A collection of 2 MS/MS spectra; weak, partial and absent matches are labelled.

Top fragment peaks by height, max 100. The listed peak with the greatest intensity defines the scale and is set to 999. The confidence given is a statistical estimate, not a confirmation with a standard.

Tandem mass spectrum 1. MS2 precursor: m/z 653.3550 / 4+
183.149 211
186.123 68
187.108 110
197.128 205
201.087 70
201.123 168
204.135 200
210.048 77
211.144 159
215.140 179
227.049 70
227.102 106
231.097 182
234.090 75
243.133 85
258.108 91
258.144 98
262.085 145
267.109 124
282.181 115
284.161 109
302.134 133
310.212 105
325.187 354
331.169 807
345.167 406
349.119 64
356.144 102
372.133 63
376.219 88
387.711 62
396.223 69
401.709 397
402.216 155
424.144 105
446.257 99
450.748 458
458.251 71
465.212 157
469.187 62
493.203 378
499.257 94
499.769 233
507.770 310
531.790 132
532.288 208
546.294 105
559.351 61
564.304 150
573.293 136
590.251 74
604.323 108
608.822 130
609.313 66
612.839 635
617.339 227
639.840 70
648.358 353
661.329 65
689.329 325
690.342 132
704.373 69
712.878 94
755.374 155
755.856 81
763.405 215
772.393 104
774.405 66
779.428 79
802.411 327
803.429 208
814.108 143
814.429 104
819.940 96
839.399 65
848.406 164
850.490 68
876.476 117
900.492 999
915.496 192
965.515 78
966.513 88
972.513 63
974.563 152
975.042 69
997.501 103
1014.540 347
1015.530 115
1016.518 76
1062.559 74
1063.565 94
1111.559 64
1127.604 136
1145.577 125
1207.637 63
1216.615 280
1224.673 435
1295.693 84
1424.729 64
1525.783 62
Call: VAPEEHPVLLTEAPLNPK(+58.01)ANREK (75%); none of these (25%)
Assignments: [(258.144, "y(2)-H2O"), (282.181, "int(APL)"), (302.134, "int(TEA)"), (310.212, "int(PVL)"), (325.187, "int(PLN)"), (356.144, "int(PEE)"), (396.223, "int(APLN)"), (402.216, "y(6)^2+"), (450.748, "y(7)^2+"), (493.203, "int(PEEH)"), (499.257, "y(8)-NH3^2+"), (507.770, "y(8)^2+"), (546.294, "y(4)"), (564.304, "y(9)^2+"), (604.323, "y(10)-NH3^2+"), (612.839, "y(10)^2+"), (617.339, "y(5)"), (639.840, "y(11)-NH3^2+"), (648.358, "y(11)^2+"), (689.329, "int(PEEHPV)"), (704.373, "y(12)-NH3^2+"), (712.878, "y(12)^2+"), (763.405, "y(13)^2+"), (803.429, "y(6)"), (814.108, "y(21)^3+"), (819.940, "y(14)^2+"), (876.476, "y(15)^2+"), (900.492, "y(7)"), (972.513, "b(9)"), (974.563, "y(17)^2+"), (997.501, "y(8)-NH3"), (1014.540, "y(8)"), (1127.604, "y(9)"), (1207.637, "y(10)-NH3"), (1224.673, "y(10)"), (1295.693, "y(11)"), (1424.729, "y(12)"), (1525.783, "y(13)")]

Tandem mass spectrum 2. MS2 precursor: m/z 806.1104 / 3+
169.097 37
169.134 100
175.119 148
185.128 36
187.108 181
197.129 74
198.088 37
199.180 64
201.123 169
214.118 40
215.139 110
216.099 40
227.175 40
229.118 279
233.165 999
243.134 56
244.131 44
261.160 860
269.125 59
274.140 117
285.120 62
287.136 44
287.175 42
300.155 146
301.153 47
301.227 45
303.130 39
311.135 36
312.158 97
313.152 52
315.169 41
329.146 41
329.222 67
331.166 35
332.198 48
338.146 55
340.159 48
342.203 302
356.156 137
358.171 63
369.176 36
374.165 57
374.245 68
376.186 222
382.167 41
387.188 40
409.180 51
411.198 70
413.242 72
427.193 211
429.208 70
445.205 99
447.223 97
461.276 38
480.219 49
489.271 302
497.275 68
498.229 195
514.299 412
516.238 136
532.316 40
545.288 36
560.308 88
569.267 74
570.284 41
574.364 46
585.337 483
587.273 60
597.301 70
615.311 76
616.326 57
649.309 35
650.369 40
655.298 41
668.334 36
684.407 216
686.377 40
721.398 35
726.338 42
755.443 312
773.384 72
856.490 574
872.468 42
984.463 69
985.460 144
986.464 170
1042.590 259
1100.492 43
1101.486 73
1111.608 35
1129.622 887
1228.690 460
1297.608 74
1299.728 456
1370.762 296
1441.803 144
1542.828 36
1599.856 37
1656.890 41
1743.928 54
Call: FLIDLASGGTAAAVSK(+58.01)TAVAPIER (75%); none of these (25%)
Assignments: [(169.097, "int(AP)"), (175.119, "y(1)"), (185.128, "int(LA)"), (187.108, "int(VS)"), (198.088, "int(ASG-H2O)"), (199.180, "int(LI-CO)"), (201.123, "int(ID-CO)"), (214.118, "int(AAA)"), (215.139, "int(IE-CO)"), (216.099, "int(ASG)"), (227.175, "int(LI)"), (229.118, "int(ID)"), (233.165, "a(2)"), (243.134, "int(IE)"), (244.131, "int(TAA)"), (261.160, "b(2)"), (274.140, "int(SK(+58.01))"), (287.136, "y(2)-NH3"), (300.155, "int(DLA)"), (301.153, "int(GTAA)"), (303.130, "int(SGGT)"), (315.169, "int(TAAA)"), (342.203, "int(LID)"), (374.245, "b(3)"), (387.188, "int(DLAS)"), (413.242, "int(IDLA)"), (461.276, "a(4)"), (489.271, "b(4)"), (497.275, "y(4)-NH3"), (514.299, "y(4)"), (585.337, "y(5)"), (650.369, "y(12)^2+"), (684.407, "y(6)"), (721.398, "y(14)^2+"), (755.443, "y(7)"), (856.490, "y(8)"), (872.468, "y(18)^2+"), (1042.590, "y(9)"), (1111.608, "y(10)-H2O"), (1129.622, "y(10)"), (1228.690, "y(11)"), (1299.728, "y(12)"), (1370.762, "y(13)"), (1441.803, "y(14)"), (1599.856, "y(16)"), (1656.890, "y(17)"), (1743.928, "y(18)")]

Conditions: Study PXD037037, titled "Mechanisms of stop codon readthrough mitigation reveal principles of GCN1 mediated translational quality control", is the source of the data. Organisms in this study: Caenorhabditis elegans and Homo sapiens. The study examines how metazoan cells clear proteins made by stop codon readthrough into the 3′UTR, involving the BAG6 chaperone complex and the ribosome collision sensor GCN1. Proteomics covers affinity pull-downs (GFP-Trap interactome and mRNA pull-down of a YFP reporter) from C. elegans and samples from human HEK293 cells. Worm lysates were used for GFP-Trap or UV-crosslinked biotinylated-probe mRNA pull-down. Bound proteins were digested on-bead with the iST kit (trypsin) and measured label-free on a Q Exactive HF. Peptides were generated by digestion with trypsin. The fragmentation method was HCD, and the measurements were made on Q Exactive HF.